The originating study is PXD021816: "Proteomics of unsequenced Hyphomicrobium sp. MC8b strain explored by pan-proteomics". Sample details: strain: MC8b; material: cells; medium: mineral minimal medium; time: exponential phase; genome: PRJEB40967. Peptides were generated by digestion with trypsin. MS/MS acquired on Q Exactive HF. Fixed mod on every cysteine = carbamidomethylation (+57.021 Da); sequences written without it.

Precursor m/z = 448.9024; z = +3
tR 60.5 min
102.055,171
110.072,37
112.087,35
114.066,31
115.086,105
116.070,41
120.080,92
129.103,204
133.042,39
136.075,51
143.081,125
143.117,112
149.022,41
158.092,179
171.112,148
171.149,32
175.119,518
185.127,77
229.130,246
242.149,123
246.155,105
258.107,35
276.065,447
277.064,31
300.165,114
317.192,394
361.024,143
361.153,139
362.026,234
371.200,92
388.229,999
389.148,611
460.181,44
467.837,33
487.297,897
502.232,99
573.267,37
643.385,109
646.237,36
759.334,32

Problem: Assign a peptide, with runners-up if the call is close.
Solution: CDIIAEGVVAAAR
Posterior probability: 99%
Other possibilities: none close

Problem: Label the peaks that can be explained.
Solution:
- 102.055: Imm-E
- 112.087: Imm-R-NH3
- 115.086: int(AA-CO)
- 133.042: a1
- 143.081: int(AA)
- 143.117: int(VA-CO)
- 158.092: y1-NH3
- 171.112: int(VA)
- 175.119: y1
- 185.127: int(IA)
- 229.130: y2-NH3
- 242.149: int(VAA)
- 246.155: y2
- 258.107: int(AEG)
- 276.065: b2
- 300.165: y3-NH3
- 317.192: y3
- 361.153: a3
- 371.200: y4-NH3
- 388.229: y4
- 389.148: b3
- 487.297: y5
- 502.232: b4
- 573.267: b5
- 643.385: y7
- 759.334: b7

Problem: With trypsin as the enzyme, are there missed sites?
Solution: There are none.

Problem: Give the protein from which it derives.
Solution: Succinate--CoA ligase [ADP-forming] subunit beta (sucC, A0A1I7NSH0, Hyphomicrobium facile), residues 335 to 347.

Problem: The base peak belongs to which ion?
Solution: The annotation at m/z 388.229 is y4, which stands for the last 4 residues (AAAR), charge 1+.